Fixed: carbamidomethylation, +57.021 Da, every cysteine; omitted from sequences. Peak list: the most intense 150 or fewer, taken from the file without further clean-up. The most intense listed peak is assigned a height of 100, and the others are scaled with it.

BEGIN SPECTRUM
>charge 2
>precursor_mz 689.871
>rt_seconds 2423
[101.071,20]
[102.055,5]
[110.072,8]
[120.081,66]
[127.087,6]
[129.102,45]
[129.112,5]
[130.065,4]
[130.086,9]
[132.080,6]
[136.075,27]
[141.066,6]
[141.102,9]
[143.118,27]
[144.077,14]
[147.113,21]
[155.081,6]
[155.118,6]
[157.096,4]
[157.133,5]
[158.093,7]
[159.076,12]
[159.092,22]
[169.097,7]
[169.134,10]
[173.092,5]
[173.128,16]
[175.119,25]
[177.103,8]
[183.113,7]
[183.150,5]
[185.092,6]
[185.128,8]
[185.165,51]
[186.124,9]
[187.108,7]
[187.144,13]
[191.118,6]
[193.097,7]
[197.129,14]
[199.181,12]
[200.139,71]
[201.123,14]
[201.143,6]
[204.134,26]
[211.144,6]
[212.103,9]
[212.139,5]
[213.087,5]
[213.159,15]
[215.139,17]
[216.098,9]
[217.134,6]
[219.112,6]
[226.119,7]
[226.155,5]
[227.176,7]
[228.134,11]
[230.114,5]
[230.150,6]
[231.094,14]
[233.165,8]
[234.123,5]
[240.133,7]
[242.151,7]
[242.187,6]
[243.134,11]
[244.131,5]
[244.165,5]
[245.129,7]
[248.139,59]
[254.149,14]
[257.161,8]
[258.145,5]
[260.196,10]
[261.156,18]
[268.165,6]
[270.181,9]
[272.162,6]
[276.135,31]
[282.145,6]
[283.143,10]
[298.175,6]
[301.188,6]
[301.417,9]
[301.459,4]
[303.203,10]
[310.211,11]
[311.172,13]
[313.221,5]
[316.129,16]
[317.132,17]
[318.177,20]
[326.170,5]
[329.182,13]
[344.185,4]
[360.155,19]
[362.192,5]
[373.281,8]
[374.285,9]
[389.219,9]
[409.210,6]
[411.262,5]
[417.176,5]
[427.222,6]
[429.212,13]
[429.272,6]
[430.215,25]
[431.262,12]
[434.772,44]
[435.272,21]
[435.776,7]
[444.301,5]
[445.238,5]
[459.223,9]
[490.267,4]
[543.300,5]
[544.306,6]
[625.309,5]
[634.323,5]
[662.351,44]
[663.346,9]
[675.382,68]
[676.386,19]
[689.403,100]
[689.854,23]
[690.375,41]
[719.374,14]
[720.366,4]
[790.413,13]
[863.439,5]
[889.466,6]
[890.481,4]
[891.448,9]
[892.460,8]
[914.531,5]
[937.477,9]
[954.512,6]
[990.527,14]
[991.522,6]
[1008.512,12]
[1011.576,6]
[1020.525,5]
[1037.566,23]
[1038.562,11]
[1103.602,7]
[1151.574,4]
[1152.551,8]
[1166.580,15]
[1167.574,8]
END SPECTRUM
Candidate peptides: no confident match

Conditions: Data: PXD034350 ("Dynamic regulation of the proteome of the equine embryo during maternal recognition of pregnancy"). Species sampled: Equus caballus. The study examines how the proteome and transcriptome of the equine embryo change during maternal recognition of pregnancy. Embryos were collected by uterine flushing from mares on days 10 to 13 after ovulation, and proteins were compared mainly between small (≤5 mm) and large (≥7 mm) embryos. Enzymatic digestion was performed using trypsin. Instrument and fragmentation method: Q Exactive HF, HCD.